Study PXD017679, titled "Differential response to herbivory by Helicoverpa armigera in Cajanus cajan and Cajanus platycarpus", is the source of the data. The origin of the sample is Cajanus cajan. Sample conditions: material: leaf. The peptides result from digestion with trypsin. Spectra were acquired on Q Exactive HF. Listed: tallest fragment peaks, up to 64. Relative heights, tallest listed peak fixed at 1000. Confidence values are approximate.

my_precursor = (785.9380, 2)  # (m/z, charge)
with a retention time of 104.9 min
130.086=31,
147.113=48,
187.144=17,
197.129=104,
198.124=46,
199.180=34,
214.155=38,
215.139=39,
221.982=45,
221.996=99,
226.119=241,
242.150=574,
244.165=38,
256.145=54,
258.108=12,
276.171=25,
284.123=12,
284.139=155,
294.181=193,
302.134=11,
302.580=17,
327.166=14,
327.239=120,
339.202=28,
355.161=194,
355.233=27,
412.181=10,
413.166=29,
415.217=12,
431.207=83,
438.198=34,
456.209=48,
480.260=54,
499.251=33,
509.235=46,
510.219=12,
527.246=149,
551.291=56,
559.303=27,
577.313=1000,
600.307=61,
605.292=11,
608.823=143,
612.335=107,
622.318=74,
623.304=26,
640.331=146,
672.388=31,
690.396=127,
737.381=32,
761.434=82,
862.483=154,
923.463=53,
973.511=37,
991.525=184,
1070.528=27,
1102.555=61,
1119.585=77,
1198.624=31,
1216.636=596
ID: AGLIPQETALPWFK (prob. 0.99)
Monoisotopic mass: 1569.8555 Da
Precursor mass error: +3.8 ppm
Explained intensity: 84%
Backbone bonds with an ion: 11 of 13
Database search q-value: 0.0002
Protein match: Chlorophyll a-b binding protein, chloroplastic (KK1_030194, A0A151RZX1)
Protein positions: 123-136
Protein's organism: Cajanus cajan
Neutral mass: 1569.861 Da
Fragment assignments:
y4+	577.313
y10+	1216.636
b3+	242.150
internal-PQ	226.119
internal-PQE	355.161
y2+	294.181
y8+	991.525
internal-PW	284.139
y7+	862.483
internal-PQETA	527.246
internal-PQETAL	640.331
y10++	608.823
y5+	690.396
a4+	327.239
internal-PWF	431.207
y6+	761.434
y9+	1119.585
y9-NH3+	1102.555
y10-NH3++	600.307
y9-H2O++	551.291
y3+	480.260
internal-PW-CO	256.145
internal-PQET	456.209
y1+	147.113
internal-PQ-CO	198.124
a3+	214.155
y8-H2O+	973.511
y1-NH3+	130.086
y10-H2O+	1198.624
internal-IPQ	339.202
y4-H2O+	559.303
b4+	355.233
y2-H2O+	276.171
internal-ETAL	415.217
internal-ETA-H2O	284.123
internal-QE	258.108
internal-ETA	302.134